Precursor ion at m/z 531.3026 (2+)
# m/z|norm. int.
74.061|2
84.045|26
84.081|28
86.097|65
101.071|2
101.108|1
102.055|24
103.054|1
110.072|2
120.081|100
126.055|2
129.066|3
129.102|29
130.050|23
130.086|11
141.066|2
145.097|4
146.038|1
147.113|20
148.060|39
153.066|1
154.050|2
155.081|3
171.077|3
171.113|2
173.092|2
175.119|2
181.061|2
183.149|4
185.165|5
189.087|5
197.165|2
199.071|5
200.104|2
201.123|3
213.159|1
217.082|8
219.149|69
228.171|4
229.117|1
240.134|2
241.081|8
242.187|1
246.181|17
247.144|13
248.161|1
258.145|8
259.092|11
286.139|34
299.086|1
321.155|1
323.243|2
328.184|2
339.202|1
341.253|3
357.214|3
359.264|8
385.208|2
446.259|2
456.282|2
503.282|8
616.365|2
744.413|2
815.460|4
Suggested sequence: FVAGAIGPTTK
P(correct): 0.99
Modifications: none | Chemical formula: C49H80N12O14 | Mass error: -1.0 ppm | Observed mass: 1060.591 Da
Ions assigned: immonium F at 120.081; a2 at 219.149; immonium L/I at 86.097; y1-H2O at 129.102; immonium K-NH3 at 84.081; y1 at 147.113; b2 at 247.144; y1-NH3 at 130.086; y5 at 503.282; y9 at 815.460; internal GP at 155.081; internal AG at 129.066; internal AG-CO at 101.071; y4 at 446.259; immonium T at 74.061; internal AGA at 200.104; y6 at 616.365; internal VA at 171.113; internal AIGP at 339.202; y2 at 248.161; immonium K at 101.108

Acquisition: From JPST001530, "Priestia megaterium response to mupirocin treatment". The sample was sourced from Priestia megaterium NBRC 15308 = ATCC 14581. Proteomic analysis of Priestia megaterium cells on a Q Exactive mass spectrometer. Recorded for this sample: strain: NBRC 15308 (ATCC 14581). Cleaved with trypsin. Instrument = Q Exactive.